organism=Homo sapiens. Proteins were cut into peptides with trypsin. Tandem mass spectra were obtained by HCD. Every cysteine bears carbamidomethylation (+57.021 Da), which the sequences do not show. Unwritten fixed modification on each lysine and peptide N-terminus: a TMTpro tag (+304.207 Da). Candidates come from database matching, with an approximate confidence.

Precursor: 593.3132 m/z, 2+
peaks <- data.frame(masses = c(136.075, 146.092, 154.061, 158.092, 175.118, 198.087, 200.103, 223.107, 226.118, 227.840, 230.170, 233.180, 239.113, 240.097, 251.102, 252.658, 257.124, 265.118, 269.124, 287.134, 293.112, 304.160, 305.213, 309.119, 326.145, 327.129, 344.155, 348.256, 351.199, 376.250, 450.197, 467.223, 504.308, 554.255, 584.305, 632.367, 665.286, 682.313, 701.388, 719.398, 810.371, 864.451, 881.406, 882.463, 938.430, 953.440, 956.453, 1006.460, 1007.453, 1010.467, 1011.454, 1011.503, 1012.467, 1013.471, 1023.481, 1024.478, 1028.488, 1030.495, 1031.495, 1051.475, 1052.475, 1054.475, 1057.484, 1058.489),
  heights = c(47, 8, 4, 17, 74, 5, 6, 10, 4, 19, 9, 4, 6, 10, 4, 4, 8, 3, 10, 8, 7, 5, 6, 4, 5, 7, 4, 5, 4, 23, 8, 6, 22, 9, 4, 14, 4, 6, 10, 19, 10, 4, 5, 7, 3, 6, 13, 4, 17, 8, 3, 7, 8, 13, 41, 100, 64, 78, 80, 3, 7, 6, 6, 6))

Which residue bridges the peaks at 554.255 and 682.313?
The residue matching the gap of 128.058 is glutamine (Q), residue mass 128.059.

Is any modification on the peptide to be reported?
No, none to report.

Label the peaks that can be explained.
175.118 is y1, 304.160 is y2, 467.223 is y3, 554.255 is y4, 682.313 is y5, 810.371 is y6, 376.250 is b1, 504.308 is b2, 632.367 is b3, 719.398 is b4, 882.463 is b5, 1011.503 is b6, 158.092 is y1-NH3, 287.134 is y2-NH3, 450.197 is y3-NH3, 665.286 is y5-NH3, 701.388 is b4-H2O, 864.451 is b5-H2O, 348.256 is a1, 584.305 is p-H2O²⁺, 326.145 is QQS-H2O internal, 344.155 is QQS internal, 136.075 is imm(Y), 305.213 is intact tag

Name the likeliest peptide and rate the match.
AQQSYER, probability 0.99

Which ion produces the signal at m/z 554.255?
m/z 554.255 = y4; the last 4 residues (SYER), charge 1+.

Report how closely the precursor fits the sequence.
The theoretical value, m/z 593.3128, yields a relative error of +0.7 ppm.

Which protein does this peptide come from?
Formin-binding protein 1-like (FNBP1L, Q5T0N5), residues 150 to 156.